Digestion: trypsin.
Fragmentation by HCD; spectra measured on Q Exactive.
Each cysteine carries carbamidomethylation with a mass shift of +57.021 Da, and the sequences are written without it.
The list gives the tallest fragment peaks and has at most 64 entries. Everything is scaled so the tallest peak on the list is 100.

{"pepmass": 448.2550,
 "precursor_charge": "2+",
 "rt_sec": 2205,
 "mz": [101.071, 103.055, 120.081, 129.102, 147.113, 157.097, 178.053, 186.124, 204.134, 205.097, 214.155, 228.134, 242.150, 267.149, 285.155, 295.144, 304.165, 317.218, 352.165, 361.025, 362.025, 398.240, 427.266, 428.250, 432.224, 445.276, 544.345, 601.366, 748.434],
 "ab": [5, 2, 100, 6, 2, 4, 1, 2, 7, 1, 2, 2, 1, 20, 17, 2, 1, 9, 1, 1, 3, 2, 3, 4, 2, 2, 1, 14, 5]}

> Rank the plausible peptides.
  FFGVQIGK (99%)

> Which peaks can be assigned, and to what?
{"101.07": "Imm-Q", "120.08": "Imm-F", "129.10": "y1-H2O", "147.11": "y1", "157.10": "GV internal", "186.12": "y2-H2O", "204.13": "y2", "205.10": "FG internal", "214.16": "QI-CO internal", "228.13": "VQ internal", "242.15": "QI internal", "267.15": "a2", "285.16": "GVQ internal", "295.14": "b2", "304.17": "FGV internal", "317.22": "y3", "352.17": "b3", "398.24": "GVQI internal", "427.27": "y4-H2O", "428.25": "y4-NH3", "432.22": "FGVQ internal", "445.28": "y4", "544.35": "y5", "601.37": "y6", "748.43": "y7"}

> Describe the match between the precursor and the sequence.
The computed m/z is 448.2554; the error is therefore -1.0 ppm.

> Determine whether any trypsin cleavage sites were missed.
It has none.

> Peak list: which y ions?
y1, y2, y3, y4, y5, y6 and y7.